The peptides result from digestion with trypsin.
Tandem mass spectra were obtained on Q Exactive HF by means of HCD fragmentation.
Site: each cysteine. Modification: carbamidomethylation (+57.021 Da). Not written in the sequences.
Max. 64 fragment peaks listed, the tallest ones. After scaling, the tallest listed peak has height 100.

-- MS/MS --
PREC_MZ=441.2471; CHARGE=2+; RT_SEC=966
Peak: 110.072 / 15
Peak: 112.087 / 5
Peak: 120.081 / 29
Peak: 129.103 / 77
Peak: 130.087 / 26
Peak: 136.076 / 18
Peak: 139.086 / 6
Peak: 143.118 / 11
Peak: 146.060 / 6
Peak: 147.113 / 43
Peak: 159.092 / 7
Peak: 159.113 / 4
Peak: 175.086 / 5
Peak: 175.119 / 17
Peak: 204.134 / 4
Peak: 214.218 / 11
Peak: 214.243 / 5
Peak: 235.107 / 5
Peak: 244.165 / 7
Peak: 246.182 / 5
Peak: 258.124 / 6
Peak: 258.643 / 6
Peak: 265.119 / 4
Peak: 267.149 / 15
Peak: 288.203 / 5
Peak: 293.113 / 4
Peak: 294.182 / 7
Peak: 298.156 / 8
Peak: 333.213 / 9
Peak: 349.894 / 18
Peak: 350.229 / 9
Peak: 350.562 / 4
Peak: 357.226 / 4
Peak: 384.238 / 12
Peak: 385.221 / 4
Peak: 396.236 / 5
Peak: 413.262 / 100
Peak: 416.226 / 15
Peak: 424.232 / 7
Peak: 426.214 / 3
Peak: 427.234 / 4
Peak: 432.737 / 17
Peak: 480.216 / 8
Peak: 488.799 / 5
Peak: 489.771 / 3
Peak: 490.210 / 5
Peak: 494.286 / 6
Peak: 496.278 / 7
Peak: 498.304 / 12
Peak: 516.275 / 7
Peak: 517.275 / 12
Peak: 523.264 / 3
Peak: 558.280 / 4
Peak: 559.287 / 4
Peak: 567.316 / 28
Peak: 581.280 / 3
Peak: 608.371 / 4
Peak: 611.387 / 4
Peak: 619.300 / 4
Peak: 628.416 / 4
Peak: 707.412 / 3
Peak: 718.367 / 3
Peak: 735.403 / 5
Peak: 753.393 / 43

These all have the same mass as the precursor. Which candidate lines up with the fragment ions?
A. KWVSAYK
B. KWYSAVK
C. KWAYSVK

Answer: C, KWAYSVK. The matched b and y ions number 3 for A, 4 for B and 6 for C.

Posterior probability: 0.99
What each peak is:
129.103 → y1-H2O
130.087 → y1-NH3
136.076 → immonium Y
147.113 → y1
159.092 → immonium W
246.182 → y2
298.156 → b2-NH3
333.213 → y3
432.737 → prec-NH3^2+
496.278 → y4
567.316 → y5
753.393 → y6